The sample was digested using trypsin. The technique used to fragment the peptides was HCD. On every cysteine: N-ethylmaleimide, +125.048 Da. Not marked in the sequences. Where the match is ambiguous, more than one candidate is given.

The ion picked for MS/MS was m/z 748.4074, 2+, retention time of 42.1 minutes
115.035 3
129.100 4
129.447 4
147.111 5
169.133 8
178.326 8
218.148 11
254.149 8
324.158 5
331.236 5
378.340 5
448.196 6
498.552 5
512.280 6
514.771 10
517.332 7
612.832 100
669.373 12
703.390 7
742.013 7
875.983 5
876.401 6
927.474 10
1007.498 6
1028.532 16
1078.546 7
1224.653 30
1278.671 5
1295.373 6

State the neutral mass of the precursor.
Mass (neutral) 1494.800 Da, computed as (m/z − 1.00728) × 2.

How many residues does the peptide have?
It contains 15 residues.

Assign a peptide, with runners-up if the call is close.
ASLPVTSHADSVIAK
Confidence: 99%
Alternatives: n/a

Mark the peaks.
129.100 → y_1-H2O
147.111 → y_1
218.148 → y_2
254.149 → b_3-H2O
331.236 → y_3
514.771 → y_10++
517.332 → y_5
612.832 → y_12++
669.373 → y_13++
703.390 → y_7
927.474 → y_9
1028.532 → y_10
1224.653 → y_12
1278.671 → b_13

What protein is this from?
BY PROTMAP: gi|342319447|gb|EGU11395.1| DEAH box polypeptide 36 [Rhodotorula glutinis ATCC 204091] (FGENESH: predicted gene_13.27, A0A0K3CT09, Rhodotorula toruloides), residues 507 to 521 (other genes whose proteins hold it: 3).

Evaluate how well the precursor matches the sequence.
Theory gives m/z 748.4094; the error is then -2.6 ppm.